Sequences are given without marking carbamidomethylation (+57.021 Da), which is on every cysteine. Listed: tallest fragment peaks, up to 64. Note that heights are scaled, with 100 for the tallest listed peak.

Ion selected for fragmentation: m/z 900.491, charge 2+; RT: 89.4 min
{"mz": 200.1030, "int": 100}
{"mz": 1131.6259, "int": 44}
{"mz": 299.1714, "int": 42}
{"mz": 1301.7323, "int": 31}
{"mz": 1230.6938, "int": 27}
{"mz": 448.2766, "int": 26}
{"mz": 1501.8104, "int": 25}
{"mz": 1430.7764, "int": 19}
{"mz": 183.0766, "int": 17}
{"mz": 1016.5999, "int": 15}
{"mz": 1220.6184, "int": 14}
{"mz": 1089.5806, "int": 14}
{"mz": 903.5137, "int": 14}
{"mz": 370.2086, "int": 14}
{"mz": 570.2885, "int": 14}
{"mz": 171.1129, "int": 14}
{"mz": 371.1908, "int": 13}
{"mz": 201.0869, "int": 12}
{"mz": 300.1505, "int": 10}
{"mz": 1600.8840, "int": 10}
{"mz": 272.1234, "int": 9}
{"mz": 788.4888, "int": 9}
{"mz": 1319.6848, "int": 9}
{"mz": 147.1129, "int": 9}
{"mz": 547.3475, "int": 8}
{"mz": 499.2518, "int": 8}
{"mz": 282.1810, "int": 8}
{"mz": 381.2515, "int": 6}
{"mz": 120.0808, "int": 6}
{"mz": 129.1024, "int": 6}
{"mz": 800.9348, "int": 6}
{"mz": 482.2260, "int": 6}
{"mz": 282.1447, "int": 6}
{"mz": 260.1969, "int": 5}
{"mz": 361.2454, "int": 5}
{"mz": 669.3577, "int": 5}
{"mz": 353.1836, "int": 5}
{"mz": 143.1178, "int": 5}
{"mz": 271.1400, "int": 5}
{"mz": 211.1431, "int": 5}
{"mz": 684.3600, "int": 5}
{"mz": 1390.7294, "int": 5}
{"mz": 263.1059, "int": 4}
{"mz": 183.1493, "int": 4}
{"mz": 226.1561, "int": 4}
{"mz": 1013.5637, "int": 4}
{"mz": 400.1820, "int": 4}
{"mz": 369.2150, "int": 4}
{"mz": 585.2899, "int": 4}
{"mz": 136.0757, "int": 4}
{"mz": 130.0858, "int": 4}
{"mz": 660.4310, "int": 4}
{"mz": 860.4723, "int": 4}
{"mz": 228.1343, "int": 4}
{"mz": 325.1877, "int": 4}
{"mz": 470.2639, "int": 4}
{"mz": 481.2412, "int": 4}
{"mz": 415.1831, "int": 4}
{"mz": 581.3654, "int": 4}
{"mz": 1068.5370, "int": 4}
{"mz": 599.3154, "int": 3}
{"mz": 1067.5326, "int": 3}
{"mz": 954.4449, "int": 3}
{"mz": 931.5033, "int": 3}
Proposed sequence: AQVAEAVDLDQLVSTIK (0.99)
Molecular formula: C78H134N20O28
Intensity explained: 78%
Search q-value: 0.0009
Neutral mass: 1798.967 Da
Specificity: one end was not made by the enzyme
Residues the ladder does not order: A1-Q2
Assigned peaks: 200.1030 -> b2, 1131.6259 -> y10, 299.1714 -> b3, 1301.7323 -> y12, 1230.6938 -> y11, 448.2766 -> y4, 1501.8104 -> y14, 1430.7764 -> y13, 183.0766 -> b2-NH3, 1016.5999 -> y9, 903.5137 -> y8, 370.2086 -> b4, 570.2885 -> b6, 171.1129 -> int(VA), 371.1908 -> int(VAEA), 201.0869 -> int(AE), 1600.8840 -> y15, 272.1234 -> int(AEA), 788.4888 -> y7, 147.1129 -> y1, 547.3475 -> y5, 499.2518 -> b5, 129.1024 -> y1-H2O, 482.2260 -> b5-NH3, 282.1447 -> b3-NH3, 260.1969 -> y2, 361.2454 -> y3, 669.3577 -> b7, 353.1836 -> b4-NH3, 143.1178 -> int(VA-CO), 130.0858 -> y1-NH3, 660.4310 -> y6, 228.1343 -> int(QV), 470.2639 -> int(LDQL), 481.2412 -> b5-H2O, 415.1831 -> int(EAVD)

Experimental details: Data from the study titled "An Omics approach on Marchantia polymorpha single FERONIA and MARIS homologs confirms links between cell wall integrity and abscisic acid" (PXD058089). The origin of the sample is Marchantia polymorpha. Conditions of this sample: run type: fraction series; material: thallus with rhizoids; pooled conditions: Tak-1, Tak-2, Mpfer-1, Mpmri-1; extract: strong cation exchange fractionation; fraction: SCX fraction 5. Cleavage enzyme: trypsin. The mass spectrometer used was Q Exactive Plus, with HCD as the fragmentation method.